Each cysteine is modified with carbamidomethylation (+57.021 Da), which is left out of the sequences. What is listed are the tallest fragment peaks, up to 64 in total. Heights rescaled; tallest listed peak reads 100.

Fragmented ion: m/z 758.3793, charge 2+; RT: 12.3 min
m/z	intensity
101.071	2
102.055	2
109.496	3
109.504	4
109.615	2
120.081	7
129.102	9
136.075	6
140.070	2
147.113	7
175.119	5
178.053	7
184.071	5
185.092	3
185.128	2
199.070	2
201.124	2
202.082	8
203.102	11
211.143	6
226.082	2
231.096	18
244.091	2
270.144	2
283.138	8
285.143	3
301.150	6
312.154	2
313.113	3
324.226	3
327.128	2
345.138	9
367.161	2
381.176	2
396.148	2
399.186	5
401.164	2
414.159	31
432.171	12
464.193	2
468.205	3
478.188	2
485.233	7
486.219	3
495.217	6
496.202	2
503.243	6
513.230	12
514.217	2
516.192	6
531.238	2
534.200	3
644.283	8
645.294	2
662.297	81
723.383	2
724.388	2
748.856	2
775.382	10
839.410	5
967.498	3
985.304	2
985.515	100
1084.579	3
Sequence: TENSVPLIPTSDDK
Probability correct: 0.99
Monoisotopic mass: 1514.7464 Da; Explained intensity: 78%; Organism: Dictyostelium discoideum; Observed mass: 1514.744 Da
Explained peaks:
147.11	y(1)
464.19	y(4)
662.30	y(6)
775.38	y(7)
985.52	y(9)
1084.58	y(10)
231.10	b(2)
345.14	b(3)
432.17	b(4)
531.24	b(5)
129.10	y(1)-H2O
644.28	y(6)-H2O
967.50	y(9)-H2O
327.13	b(3)-H2O
414.16	b(4)-H2O
513.23	b(5)-H2O
203.10	a(2)
503.24	a(5)
184.07	int. NS-H2O
202.08	int. NS
211.14	int. PL
226.08	int. EN-H2O
244.09	int. EN
283.14	int. NSV-H2O
301.15	int. NSV
324.23	int. PLI
401.16	int. PTSD
516.19	int. PTSDD
102.06	imm(E)

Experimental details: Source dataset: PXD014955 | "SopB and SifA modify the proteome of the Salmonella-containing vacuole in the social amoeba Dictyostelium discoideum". The study's record names Dictyostelium discoideum and Salmonella enterica subsp. enterica serovar Typhimurium str. 14028S. Sample details: fraction: gel slice 4. Enzyme used for proteolysis: trypsin. Fragmentation was carried out by HCD, with Q Exactive as the instrument.